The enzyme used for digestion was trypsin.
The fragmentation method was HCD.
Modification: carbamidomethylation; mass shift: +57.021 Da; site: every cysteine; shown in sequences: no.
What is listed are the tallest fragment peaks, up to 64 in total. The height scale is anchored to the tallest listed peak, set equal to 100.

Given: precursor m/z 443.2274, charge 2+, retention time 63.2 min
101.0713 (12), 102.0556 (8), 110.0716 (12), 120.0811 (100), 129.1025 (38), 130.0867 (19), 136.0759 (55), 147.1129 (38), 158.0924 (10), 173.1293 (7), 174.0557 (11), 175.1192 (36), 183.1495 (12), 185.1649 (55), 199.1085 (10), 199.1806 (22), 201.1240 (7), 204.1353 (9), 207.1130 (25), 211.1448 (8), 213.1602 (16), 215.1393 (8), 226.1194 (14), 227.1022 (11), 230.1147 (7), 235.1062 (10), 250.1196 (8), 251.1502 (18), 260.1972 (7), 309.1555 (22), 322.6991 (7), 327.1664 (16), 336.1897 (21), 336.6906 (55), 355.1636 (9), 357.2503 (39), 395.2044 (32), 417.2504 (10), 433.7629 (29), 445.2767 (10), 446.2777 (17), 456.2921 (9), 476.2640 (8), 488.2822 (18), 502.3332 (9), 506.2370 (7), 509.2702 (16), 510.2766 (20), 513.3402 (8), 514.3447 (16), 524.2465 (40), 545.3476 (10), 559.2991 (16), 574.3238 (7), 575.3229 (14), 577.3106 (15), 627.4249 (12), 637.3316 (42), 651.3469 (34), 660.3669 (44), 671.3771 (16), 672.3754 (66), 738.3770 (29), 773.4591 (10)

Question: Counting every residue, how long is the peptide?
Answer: 7 residues long.

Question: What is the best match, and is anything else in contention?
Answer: FSYALER 98%

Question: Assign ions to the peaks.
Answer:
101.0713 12 ?
102.0556 8 imm(E)
110.0716 12 ?
120.0811 100 imm(F)
129.1025 38 ?
130.0867 19 ?
136.0759 55 imm(Y)
147.1129 38 ?
158.0924 10 y1-NH3
173.1293 7 ?
174.0557 11 ?
175.1192 36 y1
183.1495 12 ?
185.1649 55 ?
199.1085 10 ?
199.1806 22 ?
201.1240 7 ?
204.1353 9 ?
207.1130 25 a2
211.1448 8 ?
213.1602 16 ?
215.1393 8 ?
226.1194 14 ?
227.1022 11 ?
230.1147 7 ?
235.1062 10 b2
250.1196 8 ?
251.1502 18 ?
260.1972 7 ?
309.1555 22 ?
322.6991 7 ?
327.1664 16 ?
336.1897 21 ?
336.6906 55 ?
355.1636 9 ?
357.2503 39 ?
395.2044 32 ?
417.2504 10 y3
433.7629 29 ?
445.2767 10 ?
446.2777 17 ?
456.2921 9 ?
476.2640 8 ?
488.2822 18 y4
502.3332 9 ?
506.2370 7 ?
509.2702 16 ?
510.2766 20 ?
513.3402 8 ?
514.3447 16 ?
524.2465 40 ?
545.3476 10 ?
559.2991 16 ?
574.3238 7 ?
575.3229 14 ?
577.3106 15 ?
627.4249 12 ?
637.3316 42 ?
651.3469 34 y5
660.3669 44 ?
671.3771 16 ?
672.3754 66 ?
738.3770 29 y6
773.4591 10 ?

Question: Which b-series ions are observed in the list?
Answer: b2.

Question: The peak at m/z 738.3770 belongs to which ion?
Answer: The peak at m/z 738.3770 is the ion y6, which here means the last 6 residues (SYALER), charge 1+.